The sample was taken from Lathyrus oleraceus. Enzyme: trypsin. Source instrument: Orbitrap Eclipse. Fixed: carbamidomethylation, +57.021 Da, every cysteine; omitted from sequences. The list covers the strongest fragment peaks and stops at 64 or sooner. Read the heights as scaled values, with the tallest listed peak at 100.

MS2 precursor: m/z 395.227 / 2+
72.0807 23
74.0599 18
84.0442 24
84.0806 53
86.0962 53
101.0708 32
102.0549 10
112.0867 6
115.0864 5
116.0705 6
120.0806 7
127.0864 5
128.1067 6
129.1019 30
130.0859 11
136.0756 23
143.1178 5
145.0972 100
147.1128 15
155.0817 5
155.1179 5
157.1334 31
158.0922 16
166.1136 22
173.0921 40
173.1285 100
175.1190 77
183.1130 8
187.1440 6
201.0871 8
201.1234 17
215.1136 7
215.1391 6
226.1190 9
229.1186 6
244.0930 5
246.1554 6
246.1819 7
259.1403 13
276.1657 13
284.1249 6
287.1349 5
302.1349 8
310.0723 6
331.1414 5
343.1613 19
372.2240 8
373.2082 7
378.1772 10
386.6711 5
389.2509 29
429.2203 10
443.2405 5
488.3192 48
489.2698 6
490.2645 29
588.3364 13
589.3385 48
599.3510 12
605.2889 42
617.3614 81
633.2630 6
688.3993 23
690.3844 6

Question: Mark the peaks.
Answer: imm V (72.08), a1+ (74.06), imm E-H2O (84.04), imm L/I (86.10), imm E (102.05), imm R-NH3 (112.09), a2+ (145.10), b2-H2O+ (155.08), y1-NH3+ (158.09), b2+ (173.09), y1+ (175.12), LT-CO internal (187.14), AE internal (201.09), EV-CO internal (201.12), LT internal (215.14), EV internal (229.12), y2-NH3+ (259.14), y2+ (276.17), b3-H2O+ (284.12), b3+ (302.13), y3-NH3+ (372.22), y3+ (389.25), y4+ (488.32), y5-H2O+ (599.35), y5+ (617.36), y6+ (688.40)

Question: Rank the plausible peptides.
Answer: TAEVLTR
Estimated probability: 99%

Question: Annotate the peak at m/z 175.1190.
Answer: At m/z 175.1190 the ion is y1+, which denotes the last residue (R), charge 1+.

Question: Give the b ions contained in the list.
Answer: b2 and b3.